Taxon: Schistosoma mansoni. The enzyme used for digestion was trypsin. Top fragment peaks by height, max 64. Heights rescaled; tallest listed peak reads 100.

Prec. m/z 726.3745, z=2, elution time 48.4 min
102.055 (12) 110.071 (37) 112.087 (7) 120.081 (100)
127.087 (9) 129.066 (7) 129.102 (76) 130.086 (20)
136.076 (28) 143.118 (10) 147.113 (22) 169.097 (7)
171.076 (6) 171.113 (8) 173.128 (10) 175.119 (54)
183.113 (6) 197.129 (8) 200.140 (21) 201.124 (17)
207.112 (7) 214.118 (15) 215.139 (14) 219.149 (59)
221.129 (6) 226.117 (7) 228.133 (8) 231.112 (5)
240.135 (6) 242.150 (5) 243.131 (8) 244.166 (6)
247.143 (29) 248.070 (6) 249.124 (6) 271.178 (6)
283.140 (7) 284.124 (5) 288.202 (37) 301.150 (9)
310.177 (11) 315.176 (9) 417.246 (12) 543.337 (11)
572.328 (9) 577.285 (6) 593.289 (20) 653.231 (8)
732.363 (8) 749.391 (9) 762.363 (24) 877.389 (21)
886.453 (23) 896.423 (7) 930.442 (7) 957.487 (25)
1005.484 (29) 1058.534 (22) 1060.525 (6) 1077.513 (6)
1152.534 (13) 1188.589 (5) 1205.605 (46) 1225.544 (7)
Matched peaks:
m/z 147.113: y(1) +K
m/z 310.177: y(2) +Y
m/z 593.289: y(5) +PGE
m/z 749.391: y(6) +R
m/z 886.453: y(7) +H
m/z 957.487: y(8) +A
m/z 1058.534: y(9) +T
m/z 1205.605: y(10) +F
m/z 247.143: b(2) +FV
m/z 129.102: y(1)-H2O
m/z 130.086: y(1)-NH3
m/z 732.363: y(6)-NH3
m/z 219.149: a(2)
m/z 221.129: FT-CO internal
m/z 231.112: FT-H2O internal
m/z 249.124: FT internal
m/z 284.124: PGE internal
m/z 102.055: immonium E
m/z 110.071: immonium H
m/z 112.087: immonium R-NH3
m/z 120.081: immonium F
m/z 136.076: immonium Y
Best candidate: FVFTAHRPGEYK 99%
Mods: none
Calculated monoisotopic mass: 1450.7357 Da
Mass error: -0.9 ppm
Matched intensity: 54%
Bonds covered: 8 of 11
Protein: Putative transmembrane transport protein (G4V9Y3)
Organism: Schistosoma mansoni
Neutral mass: 1450.734 Da
Residues the ladder does not order: F1-V2, P8-E10